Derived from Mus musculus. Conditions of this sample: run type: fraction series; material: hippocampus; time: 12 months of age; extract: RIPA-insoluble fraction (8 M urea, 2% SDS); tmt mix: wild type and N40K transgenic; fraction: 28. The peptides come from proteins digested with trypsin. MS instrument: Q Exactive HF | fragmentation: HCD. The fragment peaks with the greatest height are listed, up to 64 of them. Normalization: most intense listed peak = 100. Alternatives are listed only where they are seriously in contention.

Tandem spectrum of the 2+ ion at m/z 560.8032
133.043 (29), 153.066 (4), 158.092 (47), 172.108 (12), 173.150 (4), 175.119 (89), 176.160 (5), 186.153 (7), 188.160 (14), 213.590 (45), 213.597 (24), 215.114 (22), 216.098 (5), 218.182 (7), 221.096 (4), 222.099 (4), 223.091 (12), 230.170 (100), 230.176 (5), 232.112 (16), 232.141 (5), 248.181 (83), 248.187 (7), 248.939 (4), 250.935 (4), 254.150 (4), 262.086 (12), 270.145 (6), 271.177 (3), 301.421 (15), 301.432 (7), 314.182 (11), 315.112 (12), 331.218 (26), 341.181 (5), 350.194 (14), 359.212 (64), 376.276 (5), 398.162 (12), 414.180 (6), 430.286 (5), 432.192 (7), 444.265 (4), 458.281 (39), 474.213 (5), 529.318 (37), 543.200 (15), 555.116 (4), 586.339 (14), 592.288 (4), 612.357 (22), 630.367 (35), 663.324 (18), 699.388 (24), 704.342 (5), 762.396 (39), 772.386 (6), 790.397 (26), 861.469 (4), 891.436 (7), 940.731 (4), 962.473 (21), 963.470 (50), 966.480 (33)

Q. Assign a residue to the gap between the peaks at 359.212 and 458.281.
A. The separation is 99.069, consistent with valine (V) at residue mass 99.068.

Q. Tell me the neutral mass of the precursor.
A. The neutral mass is 1119.592 Da, from (m/z − 1.00728) × 2.

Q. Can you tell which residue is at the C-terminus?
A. Arginine, symbol R.

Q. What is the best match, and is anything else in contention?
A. [+229.1629]-EVATC[+57.0215]VGR
Estimated confidence: 0.99

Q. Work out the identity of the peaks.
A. 133.043 Imm-C(cam), 158.092 y(1)-NH3, 175.119 y(1), 215.114 y(2)-NH3, 230.170 cleaved tag, 232.141 y(2), 262.086 int(TC[+57.0215]), 314.182 y(3)-NH3, 331.218 a(1), 359.212 b(1), 430.286 a(2), 432.192 int(VATC[+57.0215]), 458.281 b(2), 474.213 y(4)-NH3, 529.318 b(3), 592.288 y(5), 612.357 b(4)-H2O, 630.367 b(4), 663.324 y(6), 762.396 y(7), 772.386 b(5)-H2O, 790.397 b(5)

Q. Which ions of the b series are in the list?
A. b1, b2, b3, b4 and b5.

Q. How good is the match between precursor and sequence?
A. Compared with the calculated m/z (560.8027), the error amounts to +0.8 ppm.

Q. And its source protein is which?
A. Cell surface glycoprotein MUC18 (Mcam, Q8R2Y2), residues 159 to 166.